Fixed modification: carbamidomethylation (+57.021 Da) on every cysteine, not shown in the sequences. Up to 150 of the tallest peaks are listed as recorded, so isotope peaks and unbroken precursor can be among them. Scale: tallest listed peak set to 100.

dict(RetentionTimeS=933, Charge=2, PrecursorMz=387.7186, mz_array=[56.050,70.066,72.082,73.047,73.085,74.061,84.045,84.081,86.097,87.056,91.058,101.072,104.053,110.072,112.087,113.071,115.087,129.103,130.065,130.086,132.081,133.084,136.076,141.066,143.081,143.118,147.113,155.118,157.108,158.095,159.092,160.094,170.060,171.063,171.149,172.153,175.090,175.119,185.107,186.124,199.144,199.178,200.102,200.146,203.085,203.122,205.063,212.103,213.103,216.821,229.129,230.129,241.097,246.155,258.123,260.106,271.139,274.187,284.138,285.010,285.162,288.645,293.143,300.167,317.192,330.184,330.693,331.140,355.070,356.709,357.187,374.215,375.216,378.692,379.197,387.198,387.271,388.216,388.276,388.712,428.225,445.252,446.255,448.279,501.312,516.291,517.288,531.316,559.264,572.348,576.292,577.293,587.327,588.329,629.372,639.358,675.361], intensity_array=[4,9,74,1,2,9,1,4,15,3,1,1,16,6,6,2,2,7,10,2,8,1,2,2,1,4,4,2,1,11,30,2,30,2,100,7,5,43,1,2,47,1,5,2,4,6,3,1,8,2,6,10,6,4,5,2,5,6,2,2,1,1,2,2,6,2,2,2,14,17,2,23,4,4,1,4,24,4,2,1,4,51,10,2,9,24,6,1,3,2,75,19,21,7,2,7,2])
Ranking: {"VVMAGAAR": "99%"}
PTMs: none | Elemental formula: C32H59N11O9S | Precursor mass error: +1.1 ppm | Explained intensity: 59% | Bond coverage: 7 of 7
Assignments:
* 72.08 = immonium V
* 73.09 = immonium V isotope
* 104.05 = immonium M
* 112.09 = immonium R-NH3
* 115.09 = AA-CO internal
* 143.08 = AA internal
* 157.11 = y(1)-H2O
* 158.10 = y(1)-NH3
* 171.15 = a(2)
* 172.15 = a(2) isotope
* 175.09 = MA-CO internal
* 175.12 = y(1)
* 199.14 = b(2)
* 200.10 = AGA internal
* 200.15 = b(2) isotope
* 203.09 = MA internal
* 229.13 = y(2)-NH3
* 246.16 = y(2)
* 260.11 = MAG internal
* 271.14 = AGAA internal
* 300.17 = y(3)-NH3
* 317.19 = y(3)
* 330.18 = b(3)
* 357.19 = y(4)-NH3
* 374.22 = y(4)
* 375.22 = y(4) isotope
* 428.23 = y(5)-NH3
* 445.25 = y(5)
* 446.26 = y(5) isotope
* 559.26 = y(6)-NH3
* 576.29 = y(6)
* 577.29 = y(6) isotope
* 675.36 = y(7)
Apparently also in the isolation window: M(ox)GANLVR (2+), giving b(2) 205.06, y(2) 274.19, y(3) 387.27, y(4) 501.31, y(5) 572.35, y(6) 629.37

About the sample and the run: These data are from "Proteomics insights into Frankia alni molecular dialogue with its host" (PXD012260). Species sampled: Frankia alni ACN14a. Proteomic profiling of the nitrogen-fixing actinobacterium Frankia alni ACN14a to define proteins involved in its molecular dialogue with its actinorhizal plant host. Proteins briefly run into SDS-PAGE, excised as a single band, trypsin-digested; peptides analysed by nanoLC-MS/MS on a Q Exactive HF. Sample details: strain: ACN14a. The proteins underwent trypsin digestion.